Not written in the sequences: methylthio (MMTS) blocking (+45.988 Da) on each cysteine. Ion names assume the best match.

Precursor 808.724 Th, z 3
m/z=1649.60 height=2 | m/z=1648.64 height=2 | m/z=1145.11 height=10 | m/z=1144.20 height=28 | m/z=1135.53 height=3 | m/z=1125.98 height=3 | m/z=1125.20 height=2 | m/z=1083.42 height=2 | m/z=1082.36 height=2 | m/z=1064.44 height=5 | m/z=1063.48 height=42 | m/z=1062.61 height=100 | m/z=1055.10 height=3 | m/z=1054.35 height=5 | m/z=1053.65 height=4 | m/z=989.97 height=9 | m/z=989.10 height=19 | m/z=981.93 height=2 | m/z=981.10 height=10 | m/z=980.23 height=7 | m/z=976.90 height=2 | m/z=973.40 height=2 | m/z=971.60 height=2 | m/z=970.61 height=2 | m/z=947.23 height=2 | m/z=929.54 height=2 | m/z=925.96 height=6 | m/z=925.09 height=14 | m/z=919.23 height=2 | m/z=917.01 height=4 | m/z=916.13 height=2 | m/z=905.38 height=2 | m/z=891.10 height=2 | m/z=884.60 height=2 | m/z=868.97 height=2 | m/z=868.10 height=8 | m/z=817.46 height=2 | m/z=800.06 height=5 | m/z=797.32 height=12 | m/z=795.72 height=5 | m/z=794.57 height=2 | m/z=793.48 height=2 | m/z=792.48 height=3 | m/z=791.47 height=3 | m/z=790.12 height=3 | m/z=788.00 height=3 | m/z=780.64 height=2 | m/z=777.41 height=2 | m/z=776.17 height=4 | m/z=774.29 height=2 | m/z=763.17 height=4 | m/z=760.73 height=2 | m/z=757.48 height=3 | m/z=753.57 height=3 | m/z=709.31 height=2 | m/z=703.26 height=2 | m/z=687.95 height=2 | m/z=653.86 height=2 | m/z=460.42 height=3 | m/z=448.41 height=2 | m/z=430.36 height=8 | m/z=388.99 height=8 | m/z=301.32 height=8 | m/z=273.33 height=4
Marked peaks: 776.17 (y6); 388.99 (y6^2); 891.10 (y7); 753.57 (y13^2); 925.09 (y16^2); 989.10 (y17^2); 1062.61 (y18^2); 1144.20 (y19^2); 919.23 (b7); 1648.64 (b14); 1649.60 (b14 M+1)
Best candidate: HYFQNTQGLVFVVDSNDRER (prob. 0.99)
Modified residues: none
Monoisotopic mass: 2423.1618 Da
Intensity explained: 44%
Backbone bonds with an ion: 7 of 19
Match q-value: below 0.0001
Precursor neutral mass: 2423.150 Da

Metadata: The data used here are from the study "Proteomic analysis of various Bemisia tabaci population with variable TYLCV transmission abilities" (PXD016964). Sample: Bemisia tabaci. Experimental condition: material: whole adult insects; medium: cotton seedlings. Proteins were proteolysed with trypsin. Data were collected on LTQ Orbitrap Velos. Low-resolution MS/MS; allow 0.5 m/z on fragment masses.